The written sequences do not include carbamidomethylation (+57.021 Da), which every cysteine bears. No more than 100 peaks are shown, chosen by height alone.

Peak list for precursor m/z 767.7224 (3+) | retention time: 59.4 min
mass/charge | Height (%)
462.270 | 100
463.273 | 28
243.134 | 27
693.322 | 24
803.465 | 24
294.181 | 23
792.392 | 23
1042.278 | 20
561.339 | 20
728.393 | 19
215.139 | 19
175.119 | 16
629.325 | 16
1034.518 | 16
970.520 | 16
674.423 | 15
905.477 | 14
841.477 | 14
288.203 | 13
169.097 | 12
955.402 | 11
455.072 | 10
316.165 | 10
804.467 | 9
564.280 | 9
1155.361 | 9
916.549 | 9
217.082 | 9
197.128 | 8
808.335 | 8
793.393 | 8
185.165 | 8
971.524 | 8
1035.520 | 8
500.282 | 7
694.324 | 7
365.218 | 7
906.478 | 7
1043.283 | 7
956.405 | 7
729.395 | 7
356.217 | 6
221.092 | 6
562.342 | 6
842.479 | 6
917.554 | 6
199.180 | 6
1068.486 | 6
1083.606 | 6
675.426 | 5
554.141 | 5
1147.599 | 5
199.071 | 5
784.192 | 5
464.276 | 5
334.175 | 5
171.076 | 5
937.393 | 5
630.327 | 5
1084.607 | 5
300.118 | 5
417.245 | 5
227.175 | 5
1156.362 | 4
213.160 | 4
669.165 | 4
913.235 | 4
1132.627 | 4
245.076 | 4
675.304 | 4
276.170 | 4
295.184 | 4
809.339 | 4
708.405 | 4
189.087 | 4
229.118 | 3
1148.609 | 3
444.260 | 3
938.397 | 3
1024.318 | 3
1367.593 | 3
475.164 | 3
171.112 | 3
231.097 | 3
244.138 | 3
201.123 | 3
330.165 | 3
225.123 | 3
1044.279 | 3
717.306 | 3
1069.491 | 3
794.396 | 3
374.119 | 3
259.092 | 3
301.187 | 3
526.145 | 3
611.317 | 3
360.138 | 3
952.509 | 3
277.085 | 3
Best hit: YGITEEDFLTSELELVPAFK
How sure: 0.99
Mods: none
Chemical formula: C107H161N21O35
Monoisotopic mass: 2300.1464 Da
Explained intensity: 42%
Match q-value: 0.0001
From protein: M18 family aminopeptidase (apeA, L7VNQ9)
Location: 239-258
Species: Thermoclostridium stercorarium
Neutral mass: 2300.145 Da
Matched peaks: 462.270 y4 | 463.273 y4 iso1 | 803.465 y7 | 294.181 y2 | 561.339 y5 | 674.423 y6 | 955.402 b8 | 316.165 b3-H2O | 804.467 y7 iso1 | 916.549 y8 | 808.335 b7 | 365.218 y3 | 956.405 b8 iso1 | 356.217 int(LEL) | 221.092 b2 | 562.342 y5 iso1 | 917.554 y8 iso1 | 1068.486 b9 | 675.426 y6 iso1 | 464.276 y4 iso2 | 334.175 b3 | 937.393 b8-H2O | 1132.627 y10 | 675.304 b6-H2O | 276.170 y2-H2O | 295.184 y2 iso1 | 809.339 b7 iso1 | 444.260 y4-H2O | 938.397 b8-H2O iso1 | 1367.593 b12-H2O | 475.164 int(TEED) | 330.165 int(SEL) | 1069.491 b9 iso1 | 374.119 int(EED) | 360.138 int(TEE)

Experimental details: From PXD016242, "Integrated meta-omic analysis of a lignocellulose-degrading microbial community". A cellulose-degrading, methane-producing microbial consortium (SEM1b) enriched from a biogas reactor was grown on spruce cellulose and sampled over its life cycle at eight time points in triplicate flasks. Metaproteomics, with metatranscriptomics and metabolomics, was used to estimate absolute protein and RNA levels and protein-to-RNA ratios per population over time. Sample conditions: organism: SEM1b microbial consortium (Ruminiclostridium thermocellum, Coprothermobacter proteolyticus, Methanothermobacter thermautotrophicus and others); material: cells from culture; medium: spruce cellulose medium; time: 18 h. The proteins underwent trypsin digestion. Instrument and fragmentation method: Q Exactive, HCD.